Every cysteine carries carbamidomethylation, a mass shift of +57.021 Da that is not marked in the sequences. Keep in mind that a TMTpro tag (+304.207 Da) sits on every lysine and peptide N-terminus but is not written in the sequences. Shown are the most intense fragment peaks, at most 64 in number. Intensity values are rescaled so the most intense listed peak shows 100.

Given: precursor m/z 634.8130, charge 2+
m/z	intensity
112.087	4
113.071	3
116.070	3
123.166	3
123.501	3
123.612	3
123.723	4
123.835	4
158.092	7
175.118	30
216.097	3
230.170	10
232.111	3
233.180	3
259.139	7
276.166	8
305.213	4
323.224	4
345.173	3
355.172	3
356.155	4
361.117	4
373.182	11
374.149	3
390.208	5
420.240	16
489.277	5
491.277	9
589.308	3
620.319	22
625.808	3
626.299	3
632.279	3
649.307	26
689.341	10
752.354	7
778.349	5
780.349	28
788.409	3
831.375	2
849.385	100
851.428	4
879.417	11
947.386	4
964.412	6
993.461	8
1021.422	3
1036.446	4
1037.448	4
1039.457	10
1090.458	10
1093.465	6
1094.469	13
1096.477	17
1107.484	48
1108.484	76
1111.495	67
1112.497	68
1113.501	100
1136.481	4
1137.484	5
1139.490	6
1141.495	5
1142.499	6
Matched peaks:
y1	175.118
y2	276.166
y3	390.208
y4	489.277
y5	649.307
y6	778.349
y7	849.385
b1	420.240
b2	491.277
b3	620.319
b4	780.349
b5	879.417
b6	993.461
y1-17	158.092
y2-17	259.139
y3-17	373.182
y5-17	632.279
y7-18	831.375
a4	752.354
a5	851.428
prec-18^2	625.808
prec-17^2	626.299
int(AEC)	361.117
int(CVN)	374.149
imm R-17	112.087
cleaved tag	305.213
Candidate peptides: {"DAECVNTR": 0.99}
Theoretical neutral mass: 1267.6151 Da | Precursor error: -2.9 ppm | Explained intensity: 38% | Order not shown by the fragments: none

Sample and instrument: Organism: Homo sapiens. Protease for the digest: trypsin. Fragment spectra were generated by HCD and measured on Orbitrap Exploris 480.